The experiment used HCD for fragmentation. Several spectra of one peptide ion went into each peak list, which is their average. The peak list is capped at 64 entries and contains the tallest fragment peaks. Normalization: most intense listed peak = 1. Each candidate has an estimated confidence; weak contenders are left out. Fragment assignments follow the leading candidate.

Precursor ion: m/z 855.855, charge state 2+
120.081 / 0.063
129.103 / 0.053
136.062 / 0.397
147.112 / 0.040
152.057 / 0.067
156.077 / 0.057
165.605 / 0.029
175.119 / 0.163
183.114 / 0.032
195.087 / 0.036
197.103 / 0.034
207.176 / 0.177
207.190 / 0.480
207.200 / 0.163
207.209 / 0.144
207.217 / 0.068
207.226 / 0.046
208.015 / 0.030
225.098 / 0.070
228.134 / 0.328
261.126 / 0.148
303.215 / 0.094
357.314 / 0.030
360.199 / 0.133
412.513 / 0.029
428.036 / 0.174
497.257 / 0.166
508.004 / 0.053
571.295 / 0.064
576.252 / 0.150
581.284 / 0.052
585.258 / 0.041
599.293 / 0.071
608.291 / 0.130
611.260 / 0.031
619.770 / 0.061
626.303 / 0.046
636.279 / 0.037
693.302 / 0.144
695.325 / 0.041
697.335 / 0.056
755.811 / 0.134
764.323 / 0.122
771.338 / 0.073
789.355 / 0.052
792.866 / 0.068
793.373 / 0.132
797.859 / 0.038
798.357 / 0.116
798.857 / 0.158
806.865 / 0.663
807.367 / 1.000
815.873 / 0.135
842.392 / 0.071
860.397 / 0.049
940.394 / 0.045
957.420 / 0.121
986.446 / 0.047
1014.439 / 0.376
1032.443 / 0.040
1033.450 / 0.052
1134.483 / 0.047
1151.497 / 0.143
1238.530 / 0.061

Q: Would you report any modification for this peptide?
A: Yes, the peptide is modified: phosphorylation on S4.

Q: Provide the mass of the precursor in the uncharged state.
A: 1709.695 Da, where the mass equals 2 times (m/z − 1.00728).

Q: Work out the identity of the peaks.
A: 120.081 [imm F], 175.119 [y1+], 228.134 [b2+], 360.199 [y3+], 497.257 [y4+], 576.252 [y10-H2O++], 581.284 [b5-H3PO4+], 585.258 [y10++], 608.291 [y5-H2O+], 619.770 [y11-H3PO4++], 626.303 [y5+], 693.302 [y12-H3PO4++], 697.335 [y6+], 806.865 [parent-H3PO4++], 807.367 [parent-H3PO4++ 13C], 842.392 [y7-H2O+], 860.397 [y7+], 957.420 [y8-H2O+], 1014.439 [y9-H2O+], 1032.443 [y9+], 1151.497 [y10-H2O+], 1238.530 [y11-H3PO4+]

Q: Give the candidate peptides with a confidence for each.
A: LNFS(+79.97)HGDYAEHGQR
Assignment confidence: 0.99

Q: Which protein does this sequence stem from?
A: Pyruvate kinase I (pykF, P0AD61), residues 33 to 46.